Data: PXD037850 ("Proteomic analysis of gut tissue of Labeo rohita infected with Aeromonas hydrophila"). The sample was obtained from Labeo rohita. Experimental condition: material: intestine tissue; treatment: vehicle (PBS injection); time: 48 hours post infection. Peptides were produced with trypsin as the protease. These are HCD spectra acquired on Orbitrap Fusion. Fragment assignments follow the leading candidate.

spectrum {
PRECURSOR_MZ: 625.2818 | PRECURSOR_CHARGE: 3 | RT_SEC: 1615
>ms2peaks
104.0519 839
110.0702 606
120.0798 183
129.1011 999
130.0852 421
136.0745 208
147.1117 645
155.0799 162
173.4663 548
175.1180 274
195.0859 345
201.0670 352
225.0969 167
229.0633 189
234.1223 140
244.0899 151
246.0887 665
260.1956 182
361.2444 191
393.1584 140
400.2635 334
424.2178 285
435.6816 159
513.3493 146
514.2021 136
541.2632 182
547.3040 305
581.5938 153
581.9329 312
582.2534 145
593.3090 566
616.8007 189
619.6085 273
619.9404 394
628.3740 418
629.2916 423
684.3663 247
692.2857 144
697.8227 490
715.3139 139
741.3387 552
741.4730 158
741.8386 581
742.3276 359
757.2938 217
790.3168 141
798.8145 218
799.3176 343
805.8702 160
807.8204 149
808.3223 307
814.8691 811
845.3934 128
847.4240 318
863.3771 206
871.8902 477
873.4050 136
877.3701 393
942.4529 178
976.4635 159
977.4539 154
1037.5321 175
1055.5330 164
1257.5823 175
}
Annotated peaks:
y1 147.11
y2 260.20
y3 361.24
y5 547.30
y6 684.37
y7 847.42
y7(2+) 424.22
y8 976.46
y11 1257.58
y11(2+) 629.29
y12(2+) 697.82
y13(2+) 741.34
y14(2+) 814.87
y15(2+) 871.89
y15(3+) 581.59
b2 246.09
b3 393.16
b9(2+) 514.20
b13(2+) 757.29
b14(2+) 807.82
y1-H2O 129.10
y1-NH3 130.09
y14-H2O(2+) 805.87
y15-NH3(2+) 863.38
b2-NH3 229.06
b14-H2O(2+) 798.81
b14-NH3(2+) 799.32
precursor-NH3(3+) 619.61
int HG 195.09
int SH 225.10
imm M 104.05
imm H 110.07
imm F 120.08
imm Y 136.07
y15(3+) 13C 581.93
precursor-NH3(3+) 13C 619.94
y13(2+) 13C 741.84
Possible identities:
- MNFSHGSHEYHGETIK (99%)
Modified residues: none
Matched intensity: 67%
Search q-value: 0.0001
Order not fixed by the main ion series: G6-H8, G12-E13